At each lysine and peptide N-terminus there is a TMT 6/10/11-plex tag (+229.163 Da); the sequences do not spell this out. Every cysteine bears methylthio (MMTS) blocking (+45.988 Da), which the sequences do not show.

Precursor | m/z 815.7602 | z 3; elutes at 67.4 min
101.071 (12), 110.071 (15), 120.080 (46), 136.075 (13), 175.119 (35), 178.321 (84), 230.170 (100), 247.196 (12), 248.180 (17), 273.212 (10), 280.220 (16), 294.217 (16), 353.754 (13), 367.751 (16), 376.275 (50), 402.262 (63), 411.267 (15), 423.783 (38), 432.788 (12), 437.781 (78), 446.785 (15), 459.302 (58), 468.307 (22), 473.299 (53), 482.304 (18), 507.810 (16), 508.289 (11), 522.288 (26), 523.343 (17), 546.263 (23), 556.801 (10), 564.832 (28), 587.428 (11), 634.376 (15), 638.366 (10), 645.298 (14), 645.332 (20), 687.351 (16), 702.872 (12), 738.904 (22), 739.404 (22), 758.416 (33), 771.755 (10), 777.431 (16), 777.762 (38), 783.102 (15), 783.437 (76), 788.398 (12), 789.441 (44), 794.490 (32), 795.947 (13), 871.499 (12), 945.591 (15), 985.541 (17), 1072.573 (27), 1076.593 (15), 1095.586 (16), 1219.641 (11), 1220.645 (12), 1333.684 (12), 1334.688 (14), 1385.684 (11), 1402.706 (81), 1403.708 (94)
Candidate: KFSAACNFSNILVNQER
Certainty: firm, 99%
PTMs: only the fixed ones
Formula: C101[13C]8H175N27[15N]2O30S2
Theoretical neutral mass: 2444.2710 Da
Precursor error: -5.0 ppm
Backbone bonds with an ion: 14 of 16
Protein match: Endonuclease/exonuclease/phosphatase family domain-containing protein 1 (Eepd1, Q3TGW2)
Residues: 23-39
Species: Mus musculus
Measured neutral mass: 2444.259 Da
Stretches of unproven order: N14-E16
Marked peaks:
- y1, 175.119
- y4, 546.263
- y5, 645.332
- y6, 758.416
- y7, 871.499
- y8, 985.541
- y9, 1072.573
- y10, 1219.641
- y11, 1333.684
- b1, 587.428
- b1++, 294.217
- b2++, 367.751
- b3++, 411.267
- b4++, 446.785
- b5++, 482.304
- b6++, 556.801
- b3-H2O++, 402.262
- b4-H2O++, 437.781
- b5-H2O, 945.591
- b5-H2O++, 473.299
- Q immonium, 101.071
- F immonium, 120.080
- tag ion, 230.170
- y10 isotope, 1220.645
- y11 isotope, 1334.688

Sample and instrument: Sample source (organism): Mus musculus. Experimental condition: strain: C57BL/6J; material: quadriceps muscle; extract: TiO2 phosphopeptide enrichment (acetyl-lysine flow-through); sex: female; mixed groups: young, aged, aged + Corylin, pooled reference. Protease used: trypsin. Instrument = Orbitrap Fusion Lumos.